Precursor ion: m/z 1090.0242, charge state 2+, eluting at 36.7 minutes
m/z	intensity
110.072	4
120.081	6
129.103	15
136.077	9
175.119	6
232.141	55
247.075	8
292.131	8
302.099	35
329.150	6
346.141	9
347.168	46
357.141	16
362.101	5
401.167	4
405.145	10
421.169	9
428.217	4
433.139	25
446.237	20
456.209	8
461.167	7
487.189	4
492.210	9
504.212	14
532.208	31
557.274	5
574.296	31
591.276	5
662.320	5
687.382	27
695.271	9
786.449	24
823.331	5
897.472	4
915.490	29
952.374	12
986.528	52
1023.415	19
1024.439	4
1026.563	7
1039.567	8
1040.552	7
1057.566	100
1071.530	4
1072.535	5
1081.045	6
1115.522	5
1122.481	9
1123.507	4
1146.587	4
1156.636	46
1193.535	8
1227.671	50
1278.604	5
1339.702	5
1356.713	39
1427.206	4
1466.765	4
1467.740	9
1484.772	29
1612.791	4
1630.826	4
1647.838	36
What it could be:
  ADDMVYQEAVAAEVIQVN(+0.98)GR (0.99)
Mods: deamidation on N18; Calculated monoisotopic mass: 2178.0263 Da; Precursor error: +3.5 ppm; Bonds covered: 17 of 19; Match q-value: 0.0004; Protein match: Small ribosomal subunit protein eS28 (rps28e, Q6LZI8); Species: Methanococcus maripaludis; Precursor neutral mass: 2178.034 Da; Stretches of unproven order: A1-D3
Assigned peaks: immonium Y = 136.077; y1 = 175.119; y2 = 232.141; int. DM = 247.075; int. YQ = 292.131; b3 = 302.099; int. DMV = 346.141; y3 = 347.168; int. DDM = 362.101; a4 = 405.145; int. YQE = 421.169; int. QEAV = 428.217; b4 = 433.139; y4 = 446.237; int. YQEA = 492.210; a5 = 504.212; b5 = 532.208; y5-NH3 = 557.274; y5 = 574.296; y6 = 687.382; b6 = 695.271; y7 = 786.449; b7 = 823.331; y8 = 915.490; b8 = 952.374; y9 = 986.528; b9 = 1023.415; y10 = 1057.566; b10 = 1122.481; y11 = 1156.636; y12 = 1227.671; y13 = 1356.713; y14-H2O = 1466.765; y14-NH3 = 1467.740; y14 = 1484.772; y15 = 1647.838

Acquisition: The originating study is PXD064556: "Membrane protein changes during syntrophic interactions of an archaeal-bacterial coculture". Species listed for the study: Nitratidesulfovibrio vulgaris str. Hildenborough and Methanococcus maripaludis S2. Conditions of this sample: treatment: monoculture; material: whole cells; medium: CCMA medium, anaerobic, 37 °C; time: stationary phase. The digesting enzyme was trypsin. Instrument and fragmentation method: Orbitrap Exploris 480, HCD.